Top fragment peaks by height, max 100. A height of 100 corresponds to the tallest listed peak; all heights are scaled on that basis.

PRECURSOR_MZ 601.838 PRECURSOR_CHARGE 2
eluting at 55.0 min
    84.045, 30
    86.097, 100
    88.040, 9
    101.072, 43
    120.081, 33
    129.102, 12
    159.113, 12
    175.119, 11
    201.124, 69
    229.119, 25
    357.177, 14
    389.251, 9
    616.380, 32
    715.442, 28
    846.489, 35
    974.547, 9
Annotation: 175.119: y1; 389.251: y3; 616.380: y5; 715.442: y6; 846.489: y7; 974.547: y8; 229.119: b2; 357.177: b3; 88.040: a1; 201.124: a2; 84.045: imm. Q-NH3; 86.097: imm. L/I; 101.072: imm. Q
Ranked matches:
1. DLQMVNITIR: 0.99
Modified residues: none; Bond coverage: 6 of 9; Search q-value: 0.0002; Protein match: Prohibitin-2 (phbB, Q54Q31); Location: 98-107; Measured neutral mass: 1201.661 Da; Order taken from the database: D1-L2, N6-I7, T8-I9

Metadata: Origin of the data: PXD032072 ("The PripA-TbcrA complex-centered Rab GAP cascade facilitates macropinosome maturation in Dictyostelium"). Organism: Dictyostelium discoideum. Digestion: trypsin. The spectra come from Q Exactive, and fragmentation was by HCD.